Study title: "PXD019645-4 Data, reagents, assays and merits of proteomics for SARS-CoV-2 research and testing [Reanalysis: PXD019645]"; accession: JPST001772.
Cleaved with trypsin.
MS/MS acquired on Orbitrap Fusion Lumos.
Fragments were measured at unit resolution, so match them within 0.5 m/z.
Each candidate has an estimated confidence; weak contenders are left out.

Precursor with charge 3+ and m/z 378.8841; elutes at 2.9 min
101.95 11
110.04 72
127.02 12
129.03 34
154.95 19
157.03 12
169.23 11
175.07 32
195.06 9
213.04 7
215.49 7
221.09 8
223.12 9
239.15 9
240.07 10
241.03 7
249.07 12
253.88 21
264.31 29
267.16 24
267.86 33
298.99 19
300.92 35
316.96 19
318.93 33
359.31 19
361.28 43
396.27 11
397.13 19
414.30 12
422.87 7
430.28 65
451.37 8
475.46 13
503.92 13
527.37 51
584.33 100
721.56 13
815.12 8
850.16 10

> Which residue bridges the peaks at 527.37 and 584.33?
Spacing 56.96 -> glycine (G), residue mass 57.02.

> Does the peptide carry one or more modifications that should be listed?
Nope.

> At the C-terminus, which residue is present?
Arginine, written R.

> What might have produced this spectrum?
KGVEHGPAAIR
Posterior probability: 99%

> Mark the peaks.
| m/z | ion |
|---|---|
| 175.07 | y1 |
| 359.31 | y3 |
| 430.28 | y4 |
| 215.49 | y4²⁺ |
| 527.37 | y5 |
| 264.31 | y5²⁺ |
| 584.33 | y6 |
| 721.56 | y7 |
| 361.28 | y7²⁺ |
| 475.46 | y9²⁺ |
| 503.92 | y10²⁺ |
| 414.30 | b4 |
| 169.23 | b2-NH3 |
| 396.27 | b4-H2O |
| 267.16 | b5-H2O²⁺ or b3-H2O |
| 110.04 | imm(H) |

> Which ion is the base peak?
Peak m/z 584.33 -> y6: the last 6 residues (GPAAIR), charge 1+.